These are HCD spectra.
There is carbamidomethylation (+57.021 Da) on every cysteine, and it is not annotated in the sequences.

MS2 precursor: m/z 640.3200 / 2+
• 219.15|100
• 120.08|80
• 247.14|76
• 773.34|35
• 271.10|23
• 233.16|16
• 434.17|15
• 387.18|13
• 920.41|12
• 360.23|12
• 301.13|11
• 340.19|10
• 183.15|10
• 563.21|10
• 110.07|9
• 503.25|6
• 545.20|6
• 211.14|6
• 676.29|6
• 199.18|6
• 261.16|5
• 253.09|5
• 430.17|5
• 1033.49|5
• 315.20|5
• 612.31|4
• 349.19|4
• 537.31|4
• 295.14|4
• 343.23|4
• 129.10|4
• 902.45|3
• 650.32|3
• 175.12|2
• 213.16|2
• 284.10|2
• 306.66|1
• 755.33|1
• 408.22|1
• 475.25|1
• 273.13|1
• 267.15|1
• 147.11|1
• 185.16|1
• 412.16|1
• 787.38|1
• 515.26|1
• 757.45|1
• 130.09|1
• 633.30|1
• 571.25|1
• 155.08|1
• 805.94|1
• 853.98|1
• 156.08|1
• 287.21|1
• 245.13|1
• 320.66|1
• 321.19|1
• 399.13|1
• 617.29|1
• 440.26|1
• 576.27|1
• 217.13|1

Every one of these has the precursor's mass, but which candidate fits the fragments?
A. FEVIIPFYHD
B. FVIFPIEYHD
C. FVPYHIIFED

FVIFPIEYHD (B).

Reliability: firm, 99%
Peak identities: 110.07 [imm(H)], 120.08 [imm(F)], 183.15 [internal-PI-CO], 185.16 [internal-VI-CO], 211.14 [internal-PI], 213.16 [internal-VI], 217.13 [internal-FP-CO], 219.15 [a2], 233.16 [internal-IF-CO], 245.13 [internal-FP], 247.14 [b2], 253.09 [y2-H2O], 261.16 [internal-IF], 271.10 [y2], 273.13 [internal-YH-CO], 301.13 [internal-YH], 340.19 [internal-PIE], 360.23 [b3], 387.18 [y6 2+], 412.16 [internal-EYH-H2O], 430.17 [internal-EYH], 434.17 [y3], 503.25 [internal-PIEY], 545.20 [y4-H2O], 563.21 [y4], 676.29 [y5], 755.33 [y6-H2O], 773.34 [y6], 920.41 [y7], 1033.49 [y8]